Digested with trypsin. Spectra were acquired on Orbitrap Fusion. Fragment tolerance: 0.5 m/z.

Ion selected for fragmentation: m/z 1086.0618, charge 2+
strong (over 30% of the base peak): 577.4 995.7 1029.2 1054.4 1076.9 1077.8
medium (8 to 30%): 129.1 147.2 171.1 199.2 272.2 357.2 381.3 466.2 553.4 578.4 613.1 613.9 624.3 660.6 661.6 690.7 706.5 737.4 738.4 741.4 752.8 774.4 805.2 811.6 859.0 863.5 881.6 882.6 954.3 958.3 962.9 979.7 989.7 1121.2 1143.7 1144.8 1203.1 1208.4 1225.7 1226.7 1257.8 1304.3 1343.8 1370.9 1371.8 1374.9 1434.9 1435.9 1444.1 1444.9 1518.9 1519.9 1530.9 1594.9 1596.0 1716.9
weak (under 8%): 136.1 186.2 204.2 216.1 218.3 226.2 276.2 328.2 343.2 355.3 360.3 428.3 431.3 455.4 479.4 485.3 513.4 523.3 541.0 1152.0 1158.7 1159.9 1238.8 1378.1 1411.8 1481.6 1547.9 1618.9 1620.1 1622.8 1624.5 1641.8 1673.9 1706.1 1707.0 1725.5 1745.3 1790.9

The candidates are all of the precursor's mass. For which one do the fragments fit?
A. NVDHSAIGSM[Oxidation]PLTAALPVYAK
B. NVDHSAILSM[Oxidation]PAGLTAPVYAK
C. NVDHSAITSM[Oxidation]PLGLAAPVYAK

A (NVDHSAIGSM[Oxidation]PLTAALPVYAK). Matches (b and y ions) = 25 for A, 18 for B and 17 for C.

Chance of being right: 0.99
Marked peaks:
- 129.1: y1-H2O
- 136.1: Imm-Y
- 147.2: y1
- 186.2: a2
- 218.3: y2
- 381.3: y3
- 466.2: b4
- 553.4: b5
- 577.4: y5
- 578.4: y5 iso1
- 624.3: b6
- 737.4: b7
- 738.4: b7 iso1
- 741.4: b15^2+
- 774.4: y15^2+
- 863.5: b9-H2O
- 881.6: b9
- 979.7: y19^2+
- 1029.2: y20^2+
- 1076.9: precursor-H2O^2+
- 1143.7: y11
- 1144.8: y11 iso1
- 1238.8: b12
- 1434.9: y14
- 1435.9: y14 iso1
- 1530.9: y15-NH3
- 1547.9: y15
- 1594.9: b16
- 1596.0: b16 iso1
- 1618.9: y16
- 1673.9: b17-H2O
- 1706.1: y17
- 1790.9: b18